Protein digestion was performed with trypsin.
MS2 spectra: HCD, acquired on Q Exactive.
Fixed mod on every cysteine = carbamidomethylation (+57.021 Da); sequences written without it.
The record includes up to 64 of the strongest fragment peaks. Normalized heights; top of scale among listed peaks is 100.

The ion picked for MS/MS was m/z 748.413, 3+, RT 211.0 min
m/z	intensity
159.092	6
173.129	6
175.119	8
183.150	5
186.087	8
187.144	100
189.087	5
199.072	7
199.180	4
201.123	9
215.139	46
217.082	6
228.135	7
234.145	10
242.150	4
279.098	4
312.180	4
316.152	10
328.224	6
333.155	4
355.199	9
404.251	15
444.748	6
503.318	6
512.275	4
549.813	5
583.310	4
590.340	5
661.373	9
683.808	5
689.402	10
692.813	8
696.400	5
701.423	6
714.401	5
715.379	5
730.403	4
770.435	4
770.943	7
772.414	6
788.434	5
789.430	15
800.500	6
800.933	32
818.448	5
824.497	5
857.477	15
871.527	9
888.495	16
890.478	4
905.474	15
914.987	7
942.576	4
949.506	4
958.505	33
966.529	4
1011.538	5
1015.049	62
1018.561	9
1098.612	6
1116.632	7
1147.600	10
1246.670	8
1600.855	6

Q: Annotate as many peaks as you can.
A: 234.145: y2, 404.251: y4, 503.318: y5, 689.402: y6, 818.448: y7, 905.474: y8, 1018.561: y9, 1147.600: y10, 1246.670: y11, 1600.855: y14, 800.933: y14^2+, 857.477: y15^2+, 914.987: y16^2+, 958.505: y17^2+, 1015.049: y18^2+, 215.139: b2, 328.224: b3, 949.506: y17-H2O^2+, 512.275: b5-H2O, 661.373: b12-NH3^2+, 187.144: a2, 173.129: internal-IS-CO, 189.087: internal-SE-CO, 199.072: internal-SE-H2O, 201.123: internal-IS, 217.082: internal-SE, 316.152: internal-ISD, 355.199: internal-PEK, 583.310: internal-PEKVE, 159.092: imm W

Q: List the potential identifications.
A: TIISDLPEKVELSEWVGLSK
Confidence: 0.99
Other possibilities: none

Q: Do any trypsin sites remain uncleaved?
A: Yes; the enzyme missed 1, after K9.